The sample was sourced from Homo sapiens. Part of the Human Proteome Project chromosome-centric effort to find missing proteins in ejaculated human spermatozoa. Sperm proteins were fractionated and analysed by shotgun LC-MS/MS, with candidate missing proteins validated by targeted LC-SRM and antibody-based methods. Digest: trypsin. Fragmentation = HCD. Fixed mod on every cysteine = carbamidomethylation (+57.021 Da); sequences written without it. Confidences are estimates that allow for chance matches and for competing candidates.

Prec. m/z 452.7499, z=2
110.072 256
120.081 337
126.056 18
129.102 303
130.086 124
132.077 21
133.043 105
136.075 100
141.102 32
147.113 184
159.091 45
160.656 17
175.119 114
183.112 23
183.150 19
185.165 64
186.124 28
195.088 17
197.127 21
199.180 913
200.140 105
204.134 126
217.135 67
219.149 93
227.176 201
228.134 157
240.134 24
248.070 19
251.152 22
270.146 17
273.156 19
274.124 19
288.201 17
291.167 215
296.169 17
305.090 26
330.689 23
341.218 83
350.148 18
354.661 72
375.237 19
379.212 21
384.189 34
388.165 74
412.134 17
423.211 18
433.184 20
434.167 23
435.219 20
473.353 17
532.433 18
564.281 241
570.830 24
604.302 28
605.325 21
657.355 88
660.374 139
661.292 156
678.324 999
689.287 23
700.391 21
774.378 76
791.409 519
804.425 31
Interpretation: LLNLCSGK (likely, 65%); alternatively ILNLCSGK (long shot, 35%)
Fragment assignments under the best match:
y1: 147.11
y2: 204.13
y3: 291.17
y5: 564.28
y6: 678.32
y7: 791.41
b2: 227.18
b3: 341.22
y1-H2O: 129.10
y1-NH3: 130.09
y2-H2O: 186.12
y3-H2O: 273.16
y4-H2O: 433.18
y4-NH3: 434.17
y6-NH3: 661.29
y7-NH3: 774.38
a2: 199.18
internal LN-CO: 200.14
internal LN: 228.13
internal CS: 248.07
internal LC: 274.12
internal CSG: 305.09
internal NLC: 388.17
imm C(cam): 133.04